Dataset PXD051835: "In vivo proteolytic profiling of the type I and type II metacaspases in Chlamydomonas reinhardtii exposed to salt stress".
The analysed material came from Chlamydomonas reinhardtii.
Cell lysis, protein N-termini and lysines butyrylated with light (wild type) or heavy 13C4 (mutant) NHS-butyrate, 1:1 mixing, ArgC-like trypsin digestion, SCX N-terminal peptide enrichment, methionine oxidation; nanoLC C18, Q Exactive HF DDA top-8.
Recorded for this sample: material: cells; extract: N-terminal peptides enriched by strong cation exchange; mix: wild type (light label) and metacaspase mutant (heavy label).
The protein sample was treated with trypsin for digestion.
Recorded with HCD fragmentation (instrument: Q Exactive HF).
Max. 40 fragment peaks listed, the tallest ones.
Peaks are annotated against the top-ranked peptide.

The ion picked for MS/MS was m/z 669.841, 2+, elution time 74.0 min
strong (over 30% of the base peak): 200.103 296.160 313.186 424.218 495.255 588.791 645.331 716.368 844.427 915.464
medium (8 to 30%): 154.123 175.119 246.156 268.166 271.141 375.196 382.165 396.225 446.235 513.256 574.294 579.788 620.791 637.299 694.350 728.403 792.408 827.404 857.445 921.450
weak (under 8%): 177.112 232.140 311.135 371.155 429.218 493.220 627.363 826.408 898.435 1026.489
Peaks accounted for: y1 = 175.119, y2 = 246.156, y3 = 375.196, y4 = 446.235, y5 = 574.294, y6 = 645.331, y7 = 716.368, y8 = 844.427, y9 = 915.464, b3 = 296.160, b4 = 424.218, b5 = 495.255, b7 = 694.350, y8-H2O = 826.408, y8-NH3 = 827.404, y9-NH3 = 898.435, y10-NH3 = 1026.489, y10-H2O++ = 513.256, a3 = 268.166, a4 = 396.225, internal-AQ = 200.103, internal-AQA = 271.141, internal-LAQ = 313.186
Top candidate: [Gln->pyro-Glu]-QLAQAQAAQAEAR
Est. probability: 99%
Mods: cyclisation to pyroglutamate on the N-terminus | Molecular formula: C55H91N19O20 | Monoisotopic mass: 1337.6688 Da | Bond coverage: 10 of 12 | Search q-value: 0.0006 | Protein match: GrpE protein homolog (CHLRE_14g632000v5, A0A2K3CYR7) | Location: 146-158 | Order taken from the database: Q1-A3